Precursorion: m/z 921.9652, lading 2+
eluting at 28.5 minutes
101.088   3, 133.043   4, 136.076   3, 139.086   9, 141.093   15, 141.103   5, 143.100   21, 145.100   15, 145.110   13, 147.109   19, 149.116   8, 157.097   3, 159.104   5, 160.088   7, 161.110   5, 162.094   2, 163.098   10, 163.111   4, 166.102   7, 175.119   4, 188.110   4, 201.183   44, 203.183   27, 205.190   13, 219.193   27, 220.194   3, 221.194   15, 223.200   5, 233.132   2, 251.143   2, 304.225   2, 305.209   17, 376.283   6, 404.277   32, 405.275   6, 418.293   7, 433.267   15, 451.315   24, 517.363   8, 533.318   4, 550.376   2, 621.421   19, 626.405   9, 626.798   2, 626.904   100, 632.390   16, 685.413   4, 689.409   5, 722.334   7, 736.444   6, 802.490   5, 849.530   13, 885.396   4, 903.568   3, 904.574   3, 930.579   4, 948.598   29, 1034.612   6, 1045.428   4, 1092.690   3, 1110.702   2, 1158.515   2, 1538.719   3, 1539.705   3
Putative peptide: (+304.21)-QC(+57.02)EYC(+57.02)LSFK(+304.21)
Est. probability: 90%
PTMs: an iTRAQ 8-plex tag on the N-terminus, carbamidomethylation on C2, carbamidomethylation on C5 and an iTRAQ 8-plex tag on K9; Precursor error: -5.8 ppm; Matched intensity: 13%; Bonds covered: 6 of 8; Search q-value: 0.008; Source protein: S-(hydroxymethyl)glutathione dehydrogenase (MAE_21280, B0JFU5); Location: 94-102; Precursor neutral mass: 1841.916 Da; Residues the ladder does not order: C2-E3, S7-F8
Peak labels: y1 = 451.32; cleaved tag = 305.21; b1 = 433.27; b3 = 722.33; a1 = 405.28; b4 = 885.40; immonium C(cam) = 133.04; y3 = 685.41; b5 = 1045.43; immonium Y = 136.08; b6 = 1158.52

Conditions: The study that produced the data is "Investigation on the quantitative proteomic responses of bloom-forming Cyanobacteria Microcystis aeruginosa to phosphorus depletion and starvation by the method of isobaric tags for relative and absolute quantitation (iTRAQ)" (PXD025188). In terms of species, the sample is from Microcystis aeruginosa. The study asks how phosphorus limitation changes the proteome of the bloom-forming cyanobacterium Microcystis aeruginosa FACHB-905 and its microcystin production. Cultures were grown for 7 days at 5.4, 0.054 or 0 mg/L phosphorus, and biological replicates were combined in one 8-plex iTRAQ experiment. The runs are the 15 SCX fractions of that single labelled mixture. Experimental condition: strain: FACHB-905; material: cells; medium: BG-11 with varied phosphorus; time: 7 days; mixed conditions: phosphorus 5.4 mg/L (2 replicates), 0.054 mg/L (3 replicates), 0 mg/L (3 replicates); fraction: SCX fraction 8. The protease here was trypsin. Recorded with HCD fragmentation (instrument: Q Exactive HF).